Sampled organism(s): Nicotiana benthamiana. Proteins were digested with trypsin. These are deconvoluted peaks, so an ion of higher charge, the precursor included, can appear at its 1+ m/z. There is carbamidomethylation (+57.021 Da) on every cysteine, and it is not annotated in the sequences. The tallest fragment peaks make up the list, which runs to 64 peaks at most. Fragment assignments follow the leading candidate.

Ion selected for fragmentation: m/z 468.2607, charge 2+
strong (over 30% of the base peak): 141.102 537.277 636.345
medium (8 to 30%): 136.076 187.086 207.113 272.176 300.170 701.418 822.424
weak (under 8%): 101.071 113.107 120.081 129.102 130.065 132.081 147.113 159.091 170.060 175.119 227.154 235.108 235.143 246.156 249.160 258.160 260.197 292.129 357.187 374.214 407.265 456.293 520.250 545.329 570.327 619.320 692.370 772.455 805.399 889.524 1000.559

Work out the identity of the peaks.
175.12 = y1 | 246.16 = y2 | 374.21 = y3 | 537.28 = y4 | 636.35 = y5 | 822.42 = y6 | 300.17 = b2 | 357.19 = y3-NH3 | 520.25 = y4-NH3 | 619.32 = y5-NH3 | 805.40 = y6-NH3 | 272.18 = a2 | 292.13 = internal-YQ | 101.07 = Q immonium | 136.08 = Y immonium | 159.09 = W immonium

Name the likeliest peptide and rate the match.
LWVYQAR
Reliability: high, 99%